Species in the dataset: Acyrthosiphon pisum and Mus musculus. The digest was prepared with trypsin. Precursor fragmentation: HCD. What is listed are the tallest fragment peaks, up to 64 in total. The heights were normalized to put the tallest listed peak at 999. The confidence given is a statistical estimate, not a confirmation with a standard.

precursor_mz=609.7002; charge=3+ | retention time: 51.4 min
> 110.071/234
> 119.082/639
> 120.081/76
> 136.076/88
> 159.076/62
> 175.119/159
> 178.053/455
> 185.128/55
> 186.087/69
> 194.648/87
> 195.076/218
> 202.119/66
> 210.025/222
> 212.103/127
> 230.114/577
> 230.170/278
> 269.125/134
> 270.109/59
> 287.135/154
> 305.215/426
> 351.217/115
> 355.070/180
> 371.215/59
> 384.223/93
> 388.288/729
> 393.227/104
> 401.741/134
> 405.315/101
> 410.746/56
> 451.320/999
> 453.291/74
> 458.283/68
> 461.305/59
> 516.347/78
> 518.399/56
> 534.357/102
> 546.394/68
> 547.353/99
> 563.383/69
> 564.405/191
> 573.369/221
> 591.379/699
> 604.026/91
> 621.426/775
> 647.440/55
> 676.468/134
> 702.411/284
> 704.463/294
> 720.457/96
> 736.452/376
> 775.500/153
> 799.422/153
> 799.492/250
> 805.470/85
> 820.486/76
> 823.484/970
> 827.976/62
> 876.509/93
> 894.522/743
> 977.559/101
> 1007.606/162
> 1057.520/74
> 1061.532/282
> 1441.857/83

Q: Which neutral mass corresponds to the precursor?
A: It comes to 1826.079 Da, via (m/z − 1.00728) × 3.

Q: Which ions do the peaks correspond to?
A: 451.320 = y1, 823.484 = y5, 621.426 = y3, 894.522 = y6, 591.379 = internal GTK(tmtpro), 230.114 = b2, 305.215 = tag ion, 736.452 = y4, 704.463 = internal GTK(tmtpro)I, 799.492 = y10²⁺, 573.369 = internal GTK(tmtpro)-H2O, 564.405 = y2, 1007.606 = y7, 287.135 = b3, 269.125 = b3-H2O, 401.741 = b5-H2O²⁺, 212.103 = b2-H2O, 534.357 = internal TK(tmtpro), 720.457 = y8²⁺, 876.509 = y6-H2O, 604.026 = precursor-NH3³⁺, 805.470 = y5-H2O, 516.347 = internal TK(tmtpro)-H2O, 820.486 = b5, 186.087 = internal QG, 546.394 = y2-H2O, 458.283 = b6-H2O²⁺, 202.119 = a2, 159.076 = internal GT, 270.109 = b3-NH3, 410.746 = b5²⁺, 185.128 = internal IA, 647.440 = internal TK(tmtpro)I

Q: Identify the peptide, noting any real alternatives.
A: TQGTK(tmtpro)IASDGLK(tmtpro)
ID confidence: 0.99

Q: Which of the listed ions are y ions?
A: y1, y2, y3, y4, y5, y6, y7, y8 and y10.